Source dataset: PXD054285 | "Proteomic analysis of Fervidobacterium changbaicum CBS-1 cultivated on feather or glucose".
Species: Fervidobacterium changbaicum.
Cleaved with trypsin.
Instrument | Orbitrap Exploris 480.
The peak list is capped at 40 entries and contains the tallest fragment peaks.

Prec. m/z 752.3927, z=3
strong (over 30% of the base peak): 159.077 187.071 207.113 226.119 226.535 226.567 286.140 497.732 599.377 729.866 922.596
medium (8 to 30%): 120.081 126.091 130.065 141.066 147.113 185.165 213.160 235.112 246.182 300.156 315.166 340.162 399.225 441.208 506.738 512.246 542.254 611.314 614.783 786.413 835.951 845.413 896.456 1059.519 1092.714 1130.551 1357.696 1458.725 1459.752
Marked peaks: y1 +K at 147.113, y2 +V at 246.182, y7 at 896.456, y8 +Y at 1059.519, y9 +A at 1130.551, y12 +GGL at 1357.696, y13 +T at 1458.725, y13(2+) at 729.866, y14(2+) +L at 786.413, y15(2+) +V at 835.951, b2 +GE at 187.071, b3 +V at 286.140, a2 at 159.077, DAI internal at 300.156, VDAI internal at 399.225, imm. F at 120.081
First choice: GEVDAIVLTGGLAYDKEFMVK [99%]
Chemical formula: C102H163N23O32S; Error: +0.3 ppm; Matched intensity: 38%; Organism: Fervidobacterium changbaicum; Order taken from the database: G1-E2, D4-I6, G10-L12, D15-M19